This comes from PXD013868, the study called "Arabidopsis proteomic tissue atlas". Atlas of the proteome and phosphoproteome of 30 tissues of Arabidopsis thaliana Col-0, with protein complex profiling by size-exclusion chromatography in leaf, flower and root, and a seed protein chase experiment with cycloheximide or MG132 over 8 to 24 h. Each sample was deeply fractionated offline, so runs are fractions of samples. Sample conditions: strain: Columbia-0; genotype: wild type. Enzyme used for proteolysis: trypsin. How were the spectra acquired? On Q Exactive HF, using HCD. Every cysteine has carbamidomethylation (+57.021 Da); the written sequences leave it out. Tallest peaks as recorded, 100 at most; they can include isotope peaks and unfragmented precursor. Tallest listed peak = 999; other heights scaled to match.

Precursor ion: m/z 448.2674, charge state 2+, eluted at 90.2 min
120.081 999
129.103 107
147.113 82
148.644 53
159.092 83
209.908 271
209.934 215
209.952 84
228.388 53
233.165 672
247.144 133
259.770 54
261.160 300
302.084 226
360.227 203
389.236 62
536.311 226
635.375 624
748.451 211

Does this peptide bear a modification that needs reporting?
No.

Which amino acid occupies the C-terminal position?
That is lysine (K).

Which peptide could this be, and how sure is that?
FLVFLEK (prob. 90%); else FIVFLEK (prob. 10%)
These differ only by I and L, which have the same mass.

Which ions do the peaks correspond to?
120.081: F immonium, 233.165: a2, 635.375: y5, 261.160: b2, 536.311: y4, 748.451: y6, 360.227: b3, 247.144: internal VF, 129.103: y1-H2O, 147.113: y1, 389.236: y3

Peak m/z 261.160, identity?
You are looking at b2 at m/z 261.160, which corresponds to the first 2 residues (FL), charge 1+.

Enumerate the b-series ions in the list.
b2 and b3.

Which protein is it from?
Protein CROWDED NUCLEI 3 (CRWN3, Q9CA42), residues 713 to 719; number of other genes with the same peptide: 13.